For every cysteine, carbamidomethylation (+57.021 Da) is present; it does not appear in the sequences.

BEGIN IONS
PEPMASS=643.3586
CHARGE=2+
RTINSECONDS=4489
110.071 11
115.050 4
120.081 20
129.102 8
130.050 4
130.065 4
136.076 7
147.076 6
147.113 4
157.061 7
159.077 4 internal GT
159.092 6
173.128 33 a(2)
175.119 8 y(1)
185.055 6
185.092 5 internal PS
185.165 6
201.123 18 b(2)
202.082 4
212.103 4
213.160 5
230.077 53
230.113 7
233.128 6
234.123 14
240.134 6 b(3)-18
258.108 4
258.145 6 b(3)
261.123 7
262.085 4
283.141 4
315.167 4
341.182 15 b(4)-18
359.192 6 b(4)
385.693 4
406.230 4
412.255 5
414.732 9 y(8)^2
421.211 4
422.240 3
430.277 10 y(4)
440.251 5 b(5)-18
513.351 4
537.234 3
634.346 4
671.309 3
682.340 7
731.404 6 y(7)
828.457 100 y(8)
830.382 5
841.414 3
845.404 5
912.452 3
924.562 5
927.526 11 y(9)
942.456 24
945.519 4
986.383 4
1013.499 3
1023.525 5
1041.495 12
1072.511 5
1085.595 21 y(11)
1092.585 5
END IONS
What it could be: {"SIGTVPSVDLAAR": "99%"}
Mods: none
Molecular formula: C55H96N16O19
Matched intensity: 44%
Bond coverage: 7 of 12
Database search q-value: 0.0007
Organism: Bos taurus
Measured neutral mass: 1284.703 Da

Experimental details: organism=Bos taurus. Experimental condition: material: rod outer segment membranes. The proteins were cleaved with trypsin. Peptides were fragmented with HCD and the spectra were recorded on Orbitrap Exploris 480.